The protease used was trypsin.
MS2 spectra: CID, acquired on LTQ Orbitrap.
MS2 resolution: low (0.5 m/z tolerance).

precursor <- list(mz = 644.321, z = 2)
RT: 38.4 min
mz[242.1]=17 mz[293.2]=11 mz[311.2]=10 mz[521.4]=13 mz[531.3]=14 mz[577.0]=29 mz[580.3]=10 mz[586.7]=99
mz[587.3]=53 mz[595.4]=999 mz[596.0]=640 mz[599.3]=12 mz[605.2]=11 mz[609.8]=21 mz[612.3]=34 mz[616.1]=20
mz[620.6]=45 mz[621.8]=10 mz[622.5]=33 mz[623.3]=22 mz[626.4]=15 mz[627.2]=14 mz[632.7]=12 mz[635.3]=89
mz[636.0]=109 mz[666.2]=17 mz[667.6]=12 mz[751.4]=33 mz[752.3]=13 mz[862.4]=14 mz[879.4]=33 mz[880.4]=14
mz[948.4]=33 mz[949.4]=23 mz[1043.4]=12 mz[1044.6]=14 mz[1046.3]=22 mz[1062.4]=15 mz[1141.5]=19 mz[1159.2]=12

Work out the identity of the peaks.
{"311.2": "b3-H3PO4", "595.4": "parent-H3PO4++", "622.5": "y5", "635.3": "parent-H2O++", "636.0": "parent-NH3++", "666.2": "b5", "751.4": "y6", "752.3": "y6 M+1", "879.4": "y7", "880.4": "y7 M+1", "948.4": "y8-H3PO4", "949.4": "y8-H3PO4 M+1", "1043.4": "b9-H3PO4", "1046.3": "y8"}

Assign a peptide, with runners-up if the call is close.
KLS(+79.97)QETFNIK
Confidence in the match: high

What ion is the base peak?
m/z 595.4 represents parent-H3PO4++, namely the whole peptide after loss of phosphoric acid.

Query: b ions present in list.
b5.

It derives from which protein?
Nibrin (Nbn, Q9R207), residues 396 to 405.

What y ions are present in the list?
y5, y6, y7 and y8.